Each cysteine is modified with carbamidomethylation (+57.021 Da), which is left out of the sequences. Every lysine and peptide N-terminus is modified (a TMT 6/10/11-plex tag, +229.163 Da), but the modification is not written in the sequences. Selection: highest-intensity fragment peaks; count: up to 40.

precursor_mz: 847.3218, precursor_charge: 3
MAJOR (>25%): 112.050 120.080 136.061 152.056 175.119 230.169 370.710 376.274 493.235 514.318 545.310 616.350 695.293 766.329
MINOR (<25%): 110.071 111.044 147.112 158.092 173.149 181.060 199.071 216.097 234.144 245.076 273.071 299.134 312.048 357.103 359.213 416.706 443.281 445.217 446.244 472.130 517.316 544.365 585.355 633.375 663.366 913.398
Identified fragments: 175.119 y_1, 493.235 y_5, 695.293 y_7, 766.329 y_8, 913.398 y_9, 359.213 b_1, 446.244 b_2, 545.310 b_3, 616.350 b_4, 158.092 y_1-NH3, 517.316 a_3, 120.080 immonium F, 230.169 intact tag
Best match: ESVAS(+79.97)M(+15.99)GADS(+79.97)GDDFASDGSSSR
Est. probability: 0.90
Chemical formula: C90[13C]4H149N26[15N]O49P2S
Calculated mass: 2538.9298 Da
Share of listed intensity explained: 40%
Backbone bonds with an ion: 9 of 21
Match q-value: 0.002
Protein match: Golgin subfamily A member 1 (GOLGA1, Q92805)
Position in protein: 32-53

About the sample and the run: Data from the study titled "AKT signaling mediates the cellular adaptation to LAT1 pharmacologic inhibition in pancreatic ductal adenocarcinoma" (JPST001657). Sample organism: Homo sapiens. Protease used: trypsin. The peptides were measured on Q Exactive.